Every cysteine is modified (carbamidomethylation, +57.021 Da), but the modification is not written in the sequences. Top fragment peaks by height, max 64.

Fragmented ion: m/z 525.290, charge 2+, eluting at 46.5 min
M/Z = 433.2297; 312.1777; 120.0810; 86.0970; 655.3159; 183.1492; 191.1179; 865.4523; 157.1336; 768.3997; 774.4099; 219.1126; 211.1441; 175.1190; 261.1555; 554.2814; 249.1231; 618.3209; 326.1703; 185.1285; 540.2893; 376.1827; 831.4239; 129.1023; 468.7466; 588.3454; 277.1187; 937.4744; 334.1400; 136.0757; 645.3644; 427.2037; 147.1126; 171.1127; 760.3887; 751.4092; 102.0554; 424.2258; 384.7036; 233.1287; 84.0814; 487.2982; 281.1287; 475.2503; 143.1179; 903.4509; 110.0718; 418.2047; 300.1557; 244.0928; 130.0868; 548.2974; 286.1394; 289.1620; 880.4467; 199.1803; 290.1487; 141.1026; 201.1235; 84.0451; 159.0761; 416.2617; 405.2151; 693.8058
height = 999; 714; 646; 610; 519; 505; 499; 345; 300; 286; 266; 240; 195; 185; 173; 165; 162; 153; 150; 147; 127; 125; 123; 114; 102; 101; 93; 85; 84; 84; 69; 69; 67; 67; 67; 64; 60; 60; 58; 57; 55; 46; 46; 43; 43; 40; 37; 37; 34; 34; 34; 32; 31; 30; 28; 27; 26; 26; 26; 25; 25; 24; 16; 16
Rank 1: LAPLDLDHR
Conf.: almost certain
Lower-ranked matches: n/a
PTMs: none
Calculated mass: 1048.5665 Da
Share of listed intensity explained: 57%
Cleavages seen: 8 of 8
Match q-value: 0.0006
Neutral mass: 1048.565 Da
Residues whose order the peaks leave open: none
Fragment ions:
- 175.1190: y1
- 312.1777: y2
- 427.2037: y3
- 540.2893: y4
- 655.3159: y5
- 768.3997: y6
- 384.7036: y6++
- 865.4523: y7
- 433.2297: y7++
- 468.7466: y8++
- 185.1285: b2
- 424.2258: y7-H2O++
- 157.1336: a2
- 183.1492: internal-PL-CO
- 211.1441: internal-PL
- 326.1703: internal-PLD
- 554.2814: internal-PLDLD
- 86.0970: Imm-L/I
- 110.0718: Imm-H
Another precursor seems to contribute: LGEYTAAGLR, 2+, precursor 525.78. Ions: b2 171.1127, b3 300.1557, y4 416.2617, y5 487.2982, y6 588.3454, y7 751.4092, y8 880.4467, y9 937.4744

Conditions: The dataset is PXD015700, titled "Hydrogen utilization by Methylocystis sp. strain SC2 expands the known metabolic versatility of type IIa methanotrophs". Sampled organism(s): Methylocystis hydrogenophila. The sample: strain: SC2; material: cells. Proteins were subjected to digestion with trypsin. Instrument | Q Exactive.